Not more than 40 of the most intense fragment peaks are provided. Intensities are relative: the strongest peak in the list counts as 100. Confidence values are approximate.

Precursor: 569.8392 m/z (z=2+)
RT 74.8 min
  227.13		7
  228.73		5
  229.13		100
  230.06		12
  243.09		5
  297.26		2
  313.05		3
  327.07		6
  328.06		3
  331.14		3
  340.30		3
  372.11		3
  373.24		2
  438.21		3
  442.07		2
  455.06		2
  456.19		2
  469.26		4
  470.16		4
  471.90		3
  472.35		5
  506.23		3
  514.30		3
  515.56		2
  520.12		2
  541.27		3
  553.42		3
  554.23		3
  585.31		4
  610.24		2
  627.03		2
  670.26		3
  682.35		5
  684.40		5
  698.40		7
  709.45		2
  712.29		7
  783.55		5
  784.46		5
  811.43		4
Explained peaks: y2 229.13, y6 541.27, y7 670.26, b2 227.13, b3 340.30, b4 469.26, b7 712.29, b8 811.43, a7 684.40
Peptide: LIIEEGGVVPL, probability 99%
PTMs: none
Chemical formula: C53H91N11O16
Monoisotopic mass: 1137.6645 Da
Precursor mass error: -0.6 ppm
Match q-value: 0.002
Observed mass: 1137.664 Da
Order not fixed by the main ion series: P10-L11

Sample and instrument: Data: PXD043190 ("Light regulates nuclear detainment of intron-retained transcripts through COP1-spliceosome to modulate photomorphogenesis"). The sample analysed here came from Arabidopsis thaliana. enzyme=trypsin. The instrument was Orbitrap Fusion, and the fragmentation method was HCD. Low-resolution MS/MS; allow 0.5 m/z on fragment masses.